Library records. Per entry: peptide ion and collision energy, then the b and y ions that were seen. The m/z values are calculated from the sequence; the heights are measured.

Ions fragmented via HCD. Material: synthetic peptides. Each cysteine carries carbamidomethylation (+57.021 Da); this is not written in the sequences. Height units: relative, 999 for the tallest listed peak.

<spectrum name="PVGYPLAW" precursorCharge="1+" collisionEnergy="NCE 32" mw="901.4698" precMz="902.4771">
<MZ>197.128 254.150 276.134 389.218 417.213 486.271 514.266 698.387</MZ>
<ab>220 539 390 999 490 999 170 210</ab>
<assignment>"b(2)" "b(3)" "y(2)" "y(3)" "b(4)" "y(4)" "b(5)" "b(7)"</assignment>
</spectrum>

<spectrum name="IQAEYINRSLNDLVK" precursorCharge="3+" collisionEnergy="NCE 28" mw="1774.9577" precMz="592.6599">
<MZ>147.113 242.150 246.181 313.187 359.265 529.801 586.343 667.875 709.357 732.396 767.915 831.944</MZ>
<ab>50 170 30 20 30 30 40 90 10 120 999 240</ab>
<assignment>"y(1)" "b(2)" "y(2)" "b(3)" "y(3)" "y(9) 2+" "y(10) 2+" "y(11) 2+" "b(12) 2+" "y(12) 2+" "y(13) 2+" "y(14) 2+"</assignment>
</spectrum>

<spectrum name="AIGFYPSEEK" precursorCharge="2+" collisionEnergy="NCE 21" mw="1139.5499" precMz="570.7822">
<MZ>185.128 242.150 276.155 376.677 389.218 478.722 535.264 552.282 589.283 752.346 899.415 956.436</MZ>
<ab>480 110 10 20 100 70 80 70 280 310 80 999</ab>
<assignment>"b(2)" "b(3)" "y(2)" "y(6) 2+" "b(4)" "y(8) 2+" "y(9) 2+" "b(5)" "y(5)" "y(6)" "y(7)" "y(8)"</assignment>
</spectrum>

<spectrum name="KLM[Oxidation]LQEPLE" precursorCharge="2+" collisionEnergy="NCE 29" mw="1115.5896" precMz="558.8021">
<MZ>148.060 242.186 261.145 315.686 358.197 380.207 389.222 428.733 485.276 487.240 502.306 630.364 759.407 969.544</MZ>
<ab>999 20 659 50 420 170 80 210 20 50 70 120 719 330</ab>
<assignment>"y(1)" "b(2)" "y(2)" "b(5) 2+" "y(3)" "b(6) 2+" "b(3)" "b(7) 2+" "b(8) 2+" "y(4)" "b(4)" "b(5)" "b(6)" "b(8)"</assignment>
</spectrum>

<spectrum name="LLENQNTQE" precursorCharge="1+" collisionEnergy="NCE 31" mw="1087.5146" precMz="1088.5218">
<MZ>227.175 276.119 356.218 377.167 470.261 491.210 598.320 619.268 712.362 733.311 813.410</MZ>
<ab>999 380 649 260 659 150 819 350 400 200 360</ab>
<assignment>"b(2)" "y(2)" "b(3)" "y(3)" "b(4)" "y(4)" "b(5)" "y(5)" "b(6)" "y(6)" "b(7)"</assignment>
</spectrum>

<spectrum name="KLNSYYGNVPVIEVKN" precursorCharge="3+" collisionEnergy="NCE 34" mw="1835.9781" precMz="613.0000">
<MZ>133.061 242.186 261.156 301.679 356.229 360.224 385.198 399.740 413.708 443.261 449.274 470.730 489.267 520.264 568.790 602.351 606.325 701.419 741.385 769.388 798.472 826.409 897.540 940.452 1039.521 1235.642</MZ>
<ab>210 30 470 30 80 370 30 739 20 70 10 20 220 110 20 569 320 210 50 210 999 340 20 969 260 10</ab>
<assignment>"y(1)" "b(2)" "y(2)" "y(5) 2+" "b(3)" "y(3)" "b(6) 2+" "y(7) 2+" "b(7) 2+" "b(4)" "y(8) 2+" "b(8) 2+" "y(4)" "b(9) 2+" "b(10) 2+" "y(5)" "b(5)" "y(6)" "y(13) 2+" "b(6)" "y(7)" "b(7)" "y(8)" "b(8)" "b(9)" "b(11)"</assignment>
</spectrum>

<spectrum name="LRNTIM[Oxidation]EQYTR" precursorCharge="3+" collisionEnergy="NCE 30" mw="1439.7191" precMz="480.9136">
<MZ>175.119 243.145 270.192 276.167 299.687 373.205 384.235 422.187 439.230 485.283 567.289 598.367 696.331 745.403 843.367 874.445</MZ>
<ab>210 140 60 210 30 30 30 130 659 999 440 629 739 150 549 70</ab>
<assignment>"y(1)" "b(4) 2+" "b(2)" "y(2)" "b(5) 2+" "b(6) 2+" "b(3)" "y(6) 2+" "y(3)" "b(4)" "y(4)" "b(5)" "y(5)" "b(6)" "y(6)" "b(7)"</assignment>
</spectrum>

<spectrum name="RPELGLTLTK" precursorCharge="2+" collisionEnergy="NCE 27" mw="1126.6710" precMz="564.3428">
<MZ>147.113 248.160 767.441 880.525 981.573</MZ>
<ab>666 999 666 999 666</ab>
<assignment>"y(1)" "y(2)" "b(7)" "b(8)" "b(9)"</assignment>
</spectrum>

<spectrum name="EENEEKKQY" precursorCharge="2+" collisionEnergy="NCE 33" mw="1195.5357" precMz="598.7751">
<MZ>182.081 259.092 310.140 373.135 438.235 444.209 469.733 508.238 566.330 695.372 824.415 938.458</MZ>
<ab>839 589 390 589 679 450 999 639 420 659 619 619</ab>
<assignment>"y(1)" "b(2)" "y(2)" "b(3)" "y(3)" "b(7) 2+" "y(7) 2+" "b(8) 2+" "y(4)" "y(5)" "y(6)" "y(7)"</assignment>
</spectrum>

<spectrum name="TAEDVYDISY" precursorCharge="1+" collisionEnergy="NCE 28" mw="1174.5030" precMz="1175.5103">
<MZ>173.092 182.081 269.113 302.135 382.197 417.162 497.224 516.230 660.288 679.293 794.320 907.404 994.436</MZ>
<ab>140 10 90 190 40 849 20 999 100 330 989 400 120</ab>
<assignment>"b(2)" "y(1)" "y(2)" "b(3)" "y(3)" "b(4)" "y(4)" "b(5)" "y(5)" "b(6)" "b(7)" "b(8)" "b(9)"</assignment>
</spectrum>

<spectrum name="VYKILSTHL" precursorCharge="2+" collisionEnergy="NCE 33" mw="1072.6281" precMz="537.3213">
<MZ>132.102 263.139 269.161 370.208 391.234 406.255 457.241 471.774 487.787 504.318 570.325 617.402 683.409 805.482 811.504 974.567</MZ>
<ab>60 210 450 210 90 579 430 70 260 260 869 70 999 50 819 170</ab>
<assignment>"y(1)" "b(2)" "y(2)" "y(3)" "b(3)" "y(7) 2+" "y(4)" "b(8) 2+" "y(8) 2+" "b(4)" "y(5)" "b(5)" "y(6)" "b(7)" "y(7)" "y(8)"</assignment>
</spectrum>

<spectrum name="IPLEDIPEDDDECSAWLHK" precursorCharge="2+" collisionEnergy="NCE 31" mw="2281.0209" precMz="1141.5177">
<MZ>147.113 211.144 284.172 324.228 397.256 453.271 568.298 583.335 654.372 681.382 688.283 741.404 801.330 857.872 901.435 1030.477 1036.449 1068.465 1084.976 1145.504 1260.531 1375.558 1504.601 1601.654 1714.738 1829.765 1958.807</MZ>
<ab>30 310 150 50 80 100 889 120 120 270 50 50 130 50 60 110 30 30 70 70 90 60 30 999 60 60 30</ab>
<assignment>"y(1)" "b(2)" "y(2)" "b(3)" "y(3)" "b(4)" "b(5)" "y(4)" "y(5)" "b(6)" "y(11) 2+" "y(6)" "y(13) 2+" "y(14) 2+" "y(7)" "y(8)" "y(17) 2+" "b(18) 2+" "y(18) 2+" "y(9)" "y(10)" "y(11)" "y(12)" "y(13)" "y(14)" "y(15)" "y(16)"</assignment>
</spectrum>

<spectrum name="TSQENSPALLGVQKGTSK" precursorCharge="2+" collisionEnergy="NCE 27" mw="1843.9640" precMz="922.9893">
<MZ>147.113 234.145 317.146 335.193 392.214 446.188 520.309 560.231 599.861 643.377 647.263 648.367 700.399 747.436 755.897 764.920 804.457 815.353 828.949 872.465 917.541 928.437 1030.625 1041.521 1101.663 1197.611 1198.715 1285.747 1399.790 1528.833 1611.834</MZ>
<ab>10 70 30 30 160 120 120 80 50 30 210 170 120 60 30 150 509 80 260 160 360 80 150 90 60 30 999 340 250 130 30</ab>
<assignment>"y(1)" "y(2)" "b(3)" "y(3)" "y(4)" "b(4)" "y(5)" "b(5)" "y(12) 2+" "y(13) 2+" "b(6)" "y(6)" "y(14) 2+" "y(7)" "b(15) 2+" "y(15) 2+" "y(8)" "b(8)" "y(16) 2+" "y(17) 2+" "y(9)" "b(9)" "y(10)" "b(10)" "y(11)" "b(12)" "y(12)" "y(13)" "y(14)" "y(15)" "b(16)"</assignment>
</spectrum>